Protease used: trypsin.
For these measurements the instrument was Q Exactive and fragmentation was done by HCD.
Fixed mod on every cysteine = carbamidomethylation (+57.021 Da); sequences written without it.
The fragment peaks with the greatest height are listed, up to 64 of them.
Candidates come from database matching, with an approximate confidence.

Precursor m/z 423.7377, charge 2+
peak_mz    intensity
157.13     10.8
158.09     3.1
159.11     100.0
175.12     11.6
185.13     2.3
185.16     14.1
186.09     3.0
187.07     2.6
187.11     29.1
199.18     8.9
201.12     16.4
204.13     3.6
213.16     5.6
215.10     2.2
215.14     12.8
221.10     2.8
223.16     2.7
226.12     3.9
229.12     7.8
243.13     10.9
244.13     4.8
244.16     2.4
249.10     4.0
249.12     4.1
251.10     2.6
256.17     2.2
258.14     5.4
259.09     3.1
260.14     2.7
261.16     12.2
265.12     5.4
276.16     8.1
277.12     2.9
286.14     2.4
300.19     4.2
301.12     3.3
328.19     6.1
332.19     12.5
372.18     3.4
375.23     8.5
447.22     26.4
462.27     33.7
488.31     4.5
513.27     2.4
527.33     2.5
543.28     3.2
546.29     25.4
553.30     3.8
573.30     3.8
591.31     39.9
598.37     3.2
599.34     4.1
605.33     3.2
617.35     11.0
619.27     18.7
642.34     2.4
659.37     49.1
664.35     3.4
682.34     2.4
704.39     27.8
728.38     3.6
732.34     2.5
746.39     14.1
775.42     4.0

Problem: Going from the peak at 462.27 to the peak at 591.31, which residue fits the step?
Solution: Delta = 129.04; match: glutamate (E) (residue mass 129.04).

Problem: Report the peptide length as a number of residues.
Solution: Residues: 8.

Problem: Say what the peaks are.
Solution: 175.12 -> y1 | 462.27 -> y4 | 591.31 -> y5 | 704.39 -> y6 | 256.17 -> b3 | 158.09 -> y1-NH3 | 573.30 -> y5-H2O

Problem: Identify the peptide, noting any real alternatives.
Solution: AALESTVR
How sure: near certain
Another precursor seems to contribute: SVLVDANK [z=2] - 187.11 -> b2 | 261.16 -> y2 | 300.19 -> b3 | 332.19 -> y3 | 447.22 -> y4 | 546.29 -> y5 | 659.37 -> y6